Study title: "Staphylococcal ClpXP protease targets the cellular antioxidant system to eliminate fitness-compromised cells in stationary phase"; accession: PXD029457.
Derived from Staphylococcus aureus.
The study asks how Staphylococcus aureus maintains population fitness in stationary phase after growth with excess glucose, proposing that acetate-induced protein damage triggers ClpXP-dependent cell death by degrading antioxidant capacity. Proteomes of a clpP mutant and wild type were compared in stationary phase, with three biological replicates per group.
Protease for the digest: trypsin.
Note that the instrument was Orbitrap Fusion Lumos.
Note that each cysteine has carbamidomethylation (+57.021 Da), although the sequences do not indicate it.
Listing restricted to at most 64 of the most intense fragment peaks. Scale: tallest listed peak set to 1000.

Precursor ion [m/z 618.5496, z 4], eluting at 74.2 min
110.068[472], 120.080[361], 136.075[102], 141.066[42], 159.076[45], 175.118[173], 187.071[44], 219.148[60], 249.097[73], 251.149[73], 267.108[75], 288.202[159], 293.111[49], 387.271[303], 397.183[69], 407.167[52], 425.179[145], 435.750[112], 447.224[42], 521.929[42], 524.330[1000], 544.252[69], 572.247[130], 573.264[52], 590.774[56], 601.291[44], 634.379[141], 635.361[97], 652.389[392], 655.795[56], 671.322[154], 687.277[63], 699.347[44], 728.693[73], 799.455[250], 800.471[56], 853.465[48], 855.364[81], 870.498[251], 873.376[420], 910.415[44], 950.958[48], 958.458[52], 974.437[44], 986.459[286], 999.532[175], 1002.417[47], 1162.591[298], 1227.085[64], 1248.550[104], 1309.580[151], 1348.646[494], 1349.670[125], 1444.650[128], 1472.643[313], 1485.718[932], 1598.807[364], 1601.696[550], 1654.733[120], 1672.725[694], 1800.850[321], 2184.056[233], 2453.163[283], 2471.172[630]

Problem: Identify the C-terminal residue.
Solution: R = arginine.

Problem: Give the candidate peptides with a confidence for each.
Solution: GTEHFVSDLHGEYEAFQHVLR
Confidence: high
Other possibilities: n/a

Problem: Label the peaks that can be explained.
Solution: 524.330 [y4]; 1485.718 [y12]; 1672.725 [b15]; 2471.172 [precursor]; 1601.696 [b14]; 1348.646 [y11]; 873.376 [b8]; 652.389 [y5]; 1598.807 [y13]; 120.080 [immonium F]; 1800.850 [y15]; 1472.643 [b13]; 387.271 [y3]; 1162.591 [y9]; 986.459 [b9]; 870.498 [y7]; 799.455 [y6]; 2184.056 [y18]; 999.532 [y8]; 175.118 [y1]; 288.202 [y2]; 671.322 [b6]; 1309.580 [b12]; 425.179 [b4]; 572.247 [b5]; 1444.650 [a13]; 1654.733 [b15-H2O]; 435.750 [y7^2]; 136.075 [immonium Y]; 635.361 [y5-NH3]; 855.364 [b8-H2O]; 267.108 [int(EH)]; 249.097 [int(EH-H2O)]; 728.693 [y18^3]; 251.149 [int(LH)]; 544.252 [a5]; 397.183 [a4]; 590.774 [b11^2]; 958.458 [a9]; 407.167 [b4-H2O]; 293.111 [int(EY)]; 853.465 [y7-NH3]; 159.076 [b2]; 910.415 [b16^2]; 974.437 [b17^2]; 187.071 [int(GE)]; 141.066 [b2-H2O]

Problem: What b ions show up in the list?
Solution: b2, b4, b5, b6, b8, b9, b11, b12, b13, b14, b15, b16 and b17.